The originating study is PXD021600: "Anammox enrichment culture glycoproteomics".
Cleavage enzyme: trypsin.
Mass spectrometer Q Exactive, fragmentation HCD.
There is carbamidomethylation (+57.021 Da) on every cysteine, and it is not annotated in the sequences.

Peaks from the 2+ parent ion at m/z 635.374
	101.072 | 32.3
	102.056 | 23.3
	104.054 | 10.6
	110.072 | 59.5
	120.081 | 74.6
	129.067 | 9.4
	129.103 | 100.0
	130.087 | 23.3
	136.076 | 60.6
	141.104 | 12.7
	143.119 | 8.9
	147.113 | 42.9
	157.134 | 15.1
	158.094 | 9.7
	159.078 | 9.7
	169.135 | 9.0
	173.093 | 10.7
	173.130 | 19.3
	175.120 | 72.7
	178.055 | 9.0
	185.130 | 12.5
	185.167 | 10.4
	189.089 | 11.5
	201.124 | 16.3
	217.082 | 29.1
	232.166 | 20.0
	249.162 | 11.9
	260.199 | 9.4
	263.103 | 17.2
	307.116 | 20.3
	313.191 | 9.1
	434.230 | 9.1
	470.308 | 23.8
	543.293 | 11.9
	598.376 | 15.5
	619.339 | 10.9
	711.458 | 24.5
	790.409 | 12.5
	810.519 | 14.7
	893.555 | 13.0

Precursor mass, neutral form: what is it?
Using (m/z − 1.00728) × 2, the mass is 1268.733 Da.

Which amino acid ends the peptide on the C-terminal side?
R, arginine.

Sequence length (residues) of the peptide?
Peptide length = 11 residues.

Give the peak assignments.
175.120 y1 +R, 470.308 y4 +PVV, 598.376 y5 +Q, 711.458 y6 +I, 810.519 y7 +V, 185.130 b2 +IA, 313.191 b3 +Q, 158.094 y1-NH3, 157.134 a2, 101.072 imm(Q), 104.054 imm(M)

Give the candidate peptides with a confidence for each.
IAQM[Oxidation]VIQPVVR (0.99)